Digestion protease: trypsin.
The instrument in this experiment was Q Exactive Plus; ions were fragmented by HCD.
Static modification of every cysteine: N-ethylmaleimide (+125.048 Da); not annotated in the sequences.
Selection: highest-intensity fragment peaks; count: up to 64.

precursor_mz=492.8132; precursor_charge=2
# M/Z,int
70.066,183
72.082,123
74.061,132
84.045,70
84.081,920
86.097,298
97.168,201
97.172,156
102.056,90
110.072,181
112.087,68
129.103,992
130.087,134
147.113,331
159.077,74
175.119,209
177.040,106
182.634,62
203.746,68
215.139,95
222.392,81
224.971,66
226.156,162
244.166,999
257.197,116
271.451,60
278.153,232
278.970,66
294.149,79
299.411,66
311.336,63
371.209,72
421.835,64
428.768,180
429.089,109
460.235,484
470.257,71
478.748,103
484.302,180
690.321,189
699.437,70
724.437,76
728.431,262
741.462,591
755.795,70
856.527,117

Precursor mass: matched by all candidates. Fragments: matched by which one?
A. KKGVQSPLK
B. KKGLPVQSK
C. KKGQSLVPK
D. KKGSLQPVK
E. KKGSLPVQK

Answer: C (KKGQSLVPK). Match counts for b and y ions: 5 for A, 5 for B, 7 for C, 5 for D and 5 for E.

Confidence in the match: secure, 98%
Peak identities: 70.066 [Imm-P] | 72.082 [Imm-V] | 84.045 [Imm-Q-NH3] | 84.081 [Imm-K-NH3] | 86.097 [Imm-L/I] | 129.103 [y1-H2O] | 130.087 [y1-NH3] | 147.113 [y1] | 226.156 [y2-H2O] | 244.166 [y2] | 257.197 [b2] | 428.768 [y8^2+] | 484.302 [precursor-NH3^2+] | 724.437 [b7-NH3] | 728.431 [y7] | 741.462 [b7] | 856.527 [y8]